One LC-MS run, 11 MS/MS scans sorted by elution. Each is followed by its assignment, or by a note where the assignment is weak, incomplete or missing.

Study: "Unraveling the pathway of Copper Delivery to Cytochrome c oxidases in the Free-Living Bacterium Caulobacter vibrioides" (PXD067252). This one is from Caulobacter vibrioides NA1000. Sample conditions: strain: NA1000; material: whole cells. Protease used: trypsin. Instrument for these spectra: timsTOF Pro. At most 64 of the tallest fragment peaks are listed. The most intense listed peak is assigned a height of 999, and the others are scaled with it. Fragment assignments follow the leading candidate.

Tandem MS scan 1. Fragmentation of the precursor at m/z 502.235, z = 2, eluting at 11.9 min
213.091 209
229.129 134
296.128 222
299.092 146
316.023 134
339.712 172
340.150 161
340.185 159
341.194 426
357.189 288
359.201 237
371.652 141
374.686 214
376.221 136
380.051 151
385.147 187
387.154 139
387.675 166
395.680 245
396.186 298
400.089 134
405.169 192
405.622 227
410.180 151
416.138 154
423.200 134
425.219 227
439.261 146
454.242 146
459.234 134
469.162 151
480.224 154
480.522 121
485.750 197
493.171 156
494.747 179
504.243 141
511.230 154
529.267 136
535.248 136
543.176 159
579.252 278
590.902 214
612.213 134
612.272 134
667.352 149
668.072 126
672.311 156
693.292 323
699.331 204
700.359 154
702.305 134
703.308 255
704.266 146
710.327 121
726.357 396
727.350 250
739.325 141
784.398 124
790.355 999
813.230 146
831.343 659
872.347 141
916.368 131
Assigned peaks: {"579.252": "y5", "693.292": "y6 +N", "790.355": "y7 +P", "395.680": "y7^2+", "425.219": "b4", "229.129": "y2-17", "726.357": "y7-64"}
Candidate: VNPNDM[Oxidation]AAR (0.90)
Elemental formula: C39H66N14O15S
Protein: Cytochrome bd-type quinol oxidase, subunit 1 cydA (cydA, A0A0H3C6B6)
Protein's organism: Caulobacter vibrioides
Neutral mass: 1002.455 Da

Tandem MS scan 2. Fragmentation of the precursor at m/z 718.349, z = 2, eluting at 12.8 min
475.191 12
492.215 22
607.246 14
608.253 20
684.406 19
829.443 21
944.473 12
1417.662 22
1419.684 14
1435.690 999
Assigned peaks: {"829.443": "y8", "944.473": "y9 +D", "492.215": "b4", "607.246": "b5 +D", "475.191": "b4-17", "1435.690": "precursor"}
Candidate: RYGDDGKPSGEVR (0.60)
Neutral mass: 1434.683 Da

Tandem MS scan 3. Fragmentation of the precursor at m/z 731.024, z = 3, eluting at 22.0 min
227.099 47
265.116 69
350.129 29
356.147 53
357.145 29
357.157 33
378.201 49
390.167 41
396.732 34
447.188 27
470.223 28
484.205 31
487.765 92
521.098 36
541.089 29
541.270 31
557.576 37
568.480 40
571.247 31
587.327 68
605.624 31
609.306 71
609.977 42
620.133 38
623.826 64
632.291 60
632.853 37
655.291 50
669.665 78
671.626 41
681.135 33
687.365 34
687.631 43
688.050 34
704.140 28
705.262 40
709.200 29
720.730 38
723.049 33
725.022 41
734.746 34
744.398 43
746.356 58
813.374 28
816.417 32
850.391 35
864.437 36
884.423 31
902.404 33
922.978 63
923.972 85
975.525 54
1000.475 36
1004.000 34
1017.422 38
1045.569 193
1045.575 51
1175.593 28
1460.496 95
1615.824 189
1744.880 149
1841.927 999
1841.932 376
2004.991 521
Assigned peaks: {"487.765": "y8^2+", "1045.569": "y9 +A", "687.365": "y12^2+ +QAE", "1615.824": "y14 +EI", "1744.880": "y15 +E", "1841.927": "y16 +P", "2004.991": "y17 +Y", "350.129": "b3 +GEY", "447.188": "b4 +P", "705.262": "b6 +EE", "864.437": "y15-17^2+", "1000.475": "b18-17^2+", "725.022": "precursor-18^3+", "356.147": "internal PEE", "390.167": "internal EYP"}
Candidate: GEYPEEIQAEAPSHHVNKR (0.90)
Elemental formula: C94H143N29O32
Protein: Uncharacterized protein (CCNA_00111, A0A0H3C3T1)
Protein's organism: Caulobacter vibrioides
Neutral mass: 2190.050 Da

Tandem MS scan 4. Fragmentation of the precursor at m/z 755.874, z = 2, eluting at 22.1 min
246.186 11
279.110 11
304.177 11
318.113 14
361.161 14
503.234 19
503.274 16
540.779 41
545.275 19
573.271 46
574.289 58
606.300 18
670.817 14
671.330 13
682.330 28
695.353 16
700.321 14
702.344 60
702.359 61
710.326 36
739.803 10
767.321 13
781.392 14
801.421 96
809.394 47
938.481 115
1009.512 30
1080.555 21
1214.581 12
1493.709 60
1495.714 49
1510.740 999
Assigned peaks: {"574.289": "y5", "702.359": "y6 +Q", "801.421": "y7 +V", "938.481": "y8 +H", "1009.512": "y9 +A", "1080.555": "y10 +A", "540.779": "y10^2+", "606.300": "y11^2+ +M", "670.817": "y12^2+ +E", "573.271": "b6", "710.326": "b7 +H", "809.394": "b8 +V", "545.275": "a6", "682.330": "a7", "1510.740": "precursor", "318.113": "internal GEM"}
Candidate: LGEMAAHVQAAEQR (0.99)
Elemental formula: C62H103N21O21S
Protein: Localization factor PodJL (podJ, B8GXA0)
Protein's organism: Caulobacter vibrioides
Neutral mass: 1509.733 Da

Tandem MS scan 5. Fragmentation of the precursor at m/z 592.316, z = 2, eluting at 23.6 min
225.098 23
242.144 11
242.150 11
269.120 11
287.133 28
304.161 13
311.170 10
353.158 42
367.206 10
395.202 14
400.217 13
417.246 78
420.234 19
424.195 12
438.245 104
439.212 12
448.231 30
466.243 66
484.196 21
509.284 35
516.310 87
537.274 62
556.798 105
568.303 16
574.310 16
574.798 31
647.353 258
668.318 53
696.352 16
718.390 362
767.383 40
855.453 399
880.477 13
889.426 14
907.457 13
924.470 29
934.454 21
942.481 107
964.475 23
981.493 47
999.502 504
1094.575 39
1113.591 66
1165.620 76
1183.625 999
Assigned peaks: {"304.161": "y2 +ER", "417.246": "y3 +I", "516.310": "y4 +V", "647.353": "y5 +M", "718.390": "y6 +A", "855.453": "y7 +H", "942.481": "y8 +S", "999.502": "y9 +G", "556.798": "y10^2+ +L", "242.150": "b3 +ALG", "466.243": "b5 +SH", "537.274": "b6 +A", "668.318": "b7 +M", "767.383": "b8 +V", "880.477": "b9 +I", "287.133": "y2-17", "400.217": "y3-17", "924.470": "y8-18", "981.493": "y9-18", "1094.575": "y10-18", "311.170": "b4-18", "448.231": "b5-18", "438.245": "a5", "509.284": "a6", "1183.625": "precursor", "225.098": "internal SH", "353.158": "internal GSHA", "395.202": "internal LGSH", "439.212": "internal HAMV"}
Candidate: ALGSHAMVIER (0.99)
Elemental formula: C50H86N16O15S
Protein: Phenylpropionate dioxygenase ferredoxin reductase subunit (CCNA_03640, A0A0H3CFH7)
Protein's organism: Caulobacter vibrioides
Neutral mass: 1182.617 Da

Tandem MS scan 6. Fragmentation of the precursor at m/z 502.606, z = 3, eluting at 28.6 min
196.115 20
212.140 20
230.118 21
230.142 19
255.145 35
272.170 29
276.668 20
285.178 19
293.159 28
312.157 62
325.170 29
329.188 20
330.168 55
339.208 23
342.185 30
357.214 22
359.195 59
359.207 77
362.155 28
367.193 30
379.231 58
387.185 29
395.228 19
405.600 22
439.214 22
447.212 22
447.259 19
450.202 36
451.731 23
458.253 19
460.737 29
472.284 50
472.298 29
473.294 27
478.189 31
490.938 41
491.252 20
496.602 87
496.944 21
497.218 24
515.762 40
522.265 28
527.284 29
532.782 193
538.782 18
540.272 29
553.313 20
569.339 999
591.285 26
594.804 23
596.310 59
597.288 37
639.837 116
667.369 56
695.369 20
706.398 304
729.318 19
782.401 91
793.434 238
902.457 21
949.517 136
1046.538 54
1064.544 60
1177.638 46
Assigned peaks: {"272.170": "y2 +PR", "359.207": "y3 +S", "472.284": "y4 +L", "569.339": "y5 +P", "285.178": "y5^2+", "706.398": "y6 +H", "793.434": "y7 +S", "949.517": "y9 +GV", "1064.544": "y10 +D", "532.782": "y10^2+", "1177.638": "y11 +I", "639.837": "y12^2+ +T", "329.188": "b3 +QVT", "255.145": "y2-17", "1046.538": "y10-18", "312.157": "b3-17", "540.272": "b5-17", "596.310": "b6-18", "597.288": "b6-17", "695.369": "b7-18", "782.401": "b8-18", "496.602": "precursor-18^3+", "330.168": "internal TID", "387.185": "internal TIDG", "395.228": "internal PLSP"}
Candidate: QVTIDGVSHPLSPR (0.99)
Elemental formula: C65H108N20O21
Protein: MoxR-like ATPase (CCNA_00601, A0A0H3C7C5)
Protein's organism: Caulobacter vibrioides
Neutral mass: 1504.796 Da

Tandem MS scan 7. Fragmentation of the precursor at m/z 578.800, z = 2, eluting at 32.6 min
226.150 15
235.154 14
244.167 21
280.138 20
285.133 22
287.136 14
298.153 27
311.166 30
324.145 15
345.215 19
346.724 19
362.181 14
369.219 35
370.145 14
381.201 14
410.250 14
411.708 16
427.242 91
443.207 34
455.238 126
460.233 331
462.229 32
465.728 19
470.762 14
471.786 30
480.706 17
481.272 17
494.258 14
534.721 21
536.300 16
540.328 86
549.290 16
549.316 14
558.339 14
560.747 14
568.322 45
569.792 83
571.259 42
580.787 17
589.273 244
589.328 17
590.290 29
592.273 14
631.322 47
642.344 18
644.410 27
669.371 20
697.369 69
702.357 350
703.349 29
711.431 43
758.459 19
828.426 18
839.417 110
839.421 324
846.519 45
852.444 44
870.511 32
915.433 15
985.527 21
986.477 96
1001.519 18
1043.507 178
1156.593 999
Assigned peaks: {"460.233": "y4", "589.273": "y5 +E", "702.357": "y6 +L", "839.417": "y7 +H", "986.477": "y8 +F", "1043.507": "y9 +G", "455.238": "b4", "568.322": "b5 +L", "697.369": "b6 +E", "443.207": "y4-17", "571.259": "y5-18", "427.242": "a4", "540.328": "a5", "669.371": "a6", "569.792": "precursor-18^2+", "1156.593": "precursor", "285.133": "internal FH"}
Candidate: LGFHLEPGMR (0.99)
Elemental formula: C52H81N15O13S
Protein: Probable nicotinate-nucleotide adenylyltransferase (nadD, A0A0H3CBV3)
Protein's organism: Caulobacter vibrioides
Neutral mass: 1155.585 Da

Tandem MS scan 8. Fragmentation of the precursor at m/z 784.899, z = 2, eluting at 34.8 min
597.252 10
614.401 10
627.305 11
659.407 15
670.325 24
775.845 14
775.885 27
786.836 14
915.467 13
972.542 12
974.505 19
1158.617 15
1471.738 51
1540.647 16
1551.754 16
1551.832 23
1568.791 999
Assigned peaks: {"614.401": "y6", "972.542": "y10", "1158.617": "y12 +AD", "1471.738": "y15 +PTD", "597.252": "b6", "775.885": "precursor-18^2+", "1568.791": "precursor"}
Candidate: PPTDADTAADLALAAR (0.90)
Elemental formula: C66H109N19O25
Protein: Cupin domain transcriptional regulator (CCNA_02073, A0A0H3C8W9)
Protein's organism: Caulobacter vibrioides
Neutral mass: 1567.783 Da

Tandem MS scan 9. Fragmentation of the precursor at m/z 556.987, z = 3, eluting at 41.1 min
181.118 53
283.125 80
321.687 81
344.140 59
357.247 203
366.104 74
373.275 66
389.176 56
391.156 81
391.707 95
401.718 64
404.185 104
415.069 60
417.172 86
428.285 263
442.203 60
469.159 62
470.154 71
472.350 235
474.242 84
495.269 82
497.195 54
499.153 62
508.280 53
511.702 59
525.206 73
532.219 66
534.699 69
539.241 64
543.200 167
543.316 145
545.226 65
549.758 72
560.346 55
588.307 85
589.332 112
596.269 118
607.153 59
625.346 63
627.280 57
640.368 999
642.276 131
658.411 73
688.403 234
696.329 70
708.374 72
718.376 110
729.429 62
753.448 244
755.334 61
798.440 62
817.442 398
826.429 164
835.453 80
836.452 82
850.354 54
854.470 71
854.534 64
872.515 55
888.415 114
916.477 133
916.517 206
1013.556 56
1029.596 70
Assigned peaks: {"357.247": "y3 +PLK", "428.285": "y4 +A", "543.316": "y5 +D", "640.368": "y6 +P", "753.448": "y7 +L", "589.332": "b5", "718.376": "b6 +E", "817.442": "b7 +V", "916.517": "b8 +V", "1029.596": "b9 +L"}
Candidate: KAEFIEVVLPDAPLK (0.99)
Elemental formula: C79H129N17O22
Protein: histidine kinase (cenK, A0A0H3C509)
Protein's organism: Caulobacter vibrioides
Neutral mass: 1667.939 Da

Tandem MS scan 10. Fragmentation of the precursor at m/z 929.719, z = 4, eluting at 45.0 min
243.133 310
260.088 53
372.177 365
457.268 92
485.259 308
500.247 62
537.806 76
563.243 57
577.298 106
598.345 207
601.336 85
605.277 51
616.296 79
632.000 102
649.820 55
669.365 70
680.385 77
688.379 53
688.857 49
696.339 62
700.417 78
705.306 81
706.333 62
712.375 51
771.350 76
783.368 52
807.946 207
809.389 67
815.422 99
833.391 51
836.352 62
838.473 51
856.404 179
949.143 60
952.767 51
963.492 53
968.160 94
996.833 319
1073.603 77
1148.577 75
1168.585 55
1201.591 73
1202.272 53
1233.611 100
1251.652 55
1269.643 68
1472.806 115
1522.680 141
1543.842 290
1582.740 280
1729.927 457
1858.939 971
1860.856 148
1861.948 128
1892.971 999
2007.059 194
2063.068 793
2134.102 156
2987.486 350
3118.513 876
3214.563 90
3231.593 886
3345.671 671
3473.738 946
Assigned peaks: {"601.336": "y5", "700.417": "y6 +V", "1073.603": "y9 +VHH", "1472.806": "y13", "1543.842": "y14 +A", "807.946": "y15^2+ +A", "1729.927": "y16 +D", "577.298": "y16^3+", "1892.971": "y17 +Y", "669.365": "y18^3+ +L", "2063.068": "y19 +G", "2134.102": "y20 +A", "1168.585": "y22^2+ +DS", "2987.486": "y29", "3118.513": "y30 +M", "3231.593": "y31 +L", "3473.738": "y33 +EI", "1201.591": "y34^3+ +E", "243.133": "b2 +IE", "372.177": "b3 +E", "485.259": "b4 +I", "598.345": "b5 +L", "1251.652": "b12", "1582.740": "b15 +EDS", "3214.563": "y31-17", "1233.611": "b12-18", "457.268": "a4"}
Candidate: IEEILMSGGHLAEDSAGLYDAANVSVVHHVNQALR (0.99)
Elemental formula: C160H255N47O53S
Protein: Protein translocase subunit SecA (secA, B8H392)
Protein's organism: Caulobacter vibrioides
Neutral mass: 3714.847 Da

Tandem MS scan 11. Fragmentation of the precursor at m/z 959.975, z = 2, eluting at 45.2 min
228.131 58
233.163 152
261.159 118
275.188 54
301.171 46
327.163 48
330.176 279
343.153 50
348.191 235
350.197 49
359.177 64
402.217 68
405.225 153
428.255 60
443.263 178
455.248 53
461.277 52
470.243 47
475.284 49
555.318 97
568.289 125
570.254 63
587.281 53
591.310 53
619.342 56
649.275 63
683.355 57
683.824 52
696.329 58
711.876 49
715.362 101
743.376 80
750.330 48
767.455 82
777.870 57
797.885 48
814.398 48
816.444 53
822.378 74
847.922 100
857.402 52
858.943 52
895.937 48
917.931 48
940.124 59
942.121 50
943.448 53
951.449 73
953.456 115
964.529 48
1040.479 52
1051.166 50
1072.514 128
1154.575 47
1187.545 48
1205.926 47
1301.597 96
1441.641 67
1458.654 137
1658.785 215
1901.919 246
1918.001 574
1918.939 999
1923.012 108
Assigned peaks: {"405.225": "y3 +MVR", "568.289": "y4 +Y", "715.362": "y5 +F", "1072.514": "y8 +LDE", "1458.654": "y12", "1658.785": "y14 +SI", "261.159": "b2 +FL", "348.191": "b3 +S", "461.277": "b4 +I", "619.342": "b6 +SA", "1441.641": "y12-17", "777.870": "y13-17^2+", "330.176": "b3-18", "443.263": "b4-18", "1187.545": "b11-17", "233.163": "a2", "951.449": "precursor-17^2+", "1918.939": "precursor"}
Candidate: FLSISANNLDEFYMVR (0.99)
Elemental formula: C87H131N21O26S
Protein: Polyphosphate kinase (ppk1, A0A0H3C7E3)
Protein's organism: Caulobacter vibrioides
Neutral mass: 1917.935 Da